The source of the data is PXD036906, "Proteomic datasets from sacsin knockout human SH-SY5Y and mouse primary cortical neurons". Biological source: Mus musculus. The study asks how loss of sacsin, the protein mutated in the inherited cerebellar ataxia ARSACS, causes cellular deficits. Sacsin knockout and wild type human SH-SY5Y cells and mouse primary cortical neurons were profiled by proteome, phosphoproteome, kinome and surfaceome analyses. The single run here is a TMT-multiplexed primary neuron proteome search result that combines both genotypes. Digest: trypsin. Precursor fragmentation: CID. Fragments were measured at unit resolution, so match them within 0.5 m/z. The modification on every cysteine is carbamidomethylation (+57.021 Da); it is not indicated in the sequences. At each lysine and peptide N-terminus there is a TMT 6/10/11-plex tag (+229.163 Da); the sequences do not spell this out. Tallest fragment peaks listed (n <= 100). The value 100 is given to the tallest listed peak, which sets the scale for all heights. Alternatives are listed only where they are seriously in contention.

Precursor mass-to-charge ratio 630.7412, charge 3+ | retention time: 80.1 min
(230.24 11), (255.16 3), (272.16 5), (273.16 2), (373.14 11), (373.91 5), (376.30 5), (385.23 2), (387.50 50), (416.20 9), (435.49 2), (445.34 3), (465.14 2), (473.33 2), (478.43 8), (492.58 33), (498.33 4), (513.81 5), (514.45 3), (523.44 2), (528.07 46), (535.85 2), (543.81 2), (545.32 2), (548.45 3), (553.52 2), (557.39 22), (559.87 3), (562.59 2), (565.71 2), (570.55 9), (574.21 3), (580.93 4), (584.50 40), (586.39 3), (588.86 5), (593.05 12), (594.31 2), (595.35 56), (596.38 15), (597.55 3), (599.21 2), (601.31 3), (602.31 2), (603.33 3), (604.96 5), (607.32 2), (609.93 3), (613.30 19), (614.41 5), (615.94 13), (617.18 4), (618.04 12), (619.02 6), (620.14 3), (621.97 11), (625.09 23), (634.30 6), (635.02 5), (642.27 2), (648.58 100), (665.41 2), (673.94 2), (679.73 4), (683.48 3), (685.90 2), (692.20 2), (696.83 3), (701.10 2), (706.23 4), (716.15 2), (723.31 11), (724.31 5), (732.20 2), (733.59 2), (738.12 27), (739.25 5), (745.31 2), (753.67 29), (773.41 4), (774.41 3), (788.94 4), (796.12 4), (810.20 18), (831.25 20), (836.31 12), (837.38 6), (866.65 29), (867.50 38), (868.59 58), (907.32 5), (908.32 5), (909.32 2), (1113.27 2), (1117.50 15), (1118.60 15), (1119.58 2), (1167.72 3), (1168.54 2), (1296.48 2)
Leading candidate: WKPLALQPLIPR [99%]
Modified residues: only the fixed ones; Bonds covered: 9 of 11; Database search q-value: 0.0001; From protein: Connector enhancer of kinase suppressor of ras 2 (Cnksr2, Q80YA9); Protein positions: 313-324; Neutral mass: 1889.202 Da
Assignments:
- y2, 272.16
- y3, 385.23
- y4, 498.33
- y5, 595.35
- y6, 723.31
- y7, 836.31
- y8, 907.32
- y10, 1117.50
- y11(2+), 738.12
- b1, 416.20
- b2, 773.41
- b2(2+), 387.50
- b5(2+), 528.07
- b6, 1167.72
- b6(2+), 584.50
- b7(2+), 648.58
- b8(2+), 696.83
- b9(2+), 753.67
- b10(2+), 810.20
- y11(3+) or b4(2+), 492.58
- y5+i, 596.38
- y6+i, 724.31
- y7+i, 837.38
- b6+i, 1168.54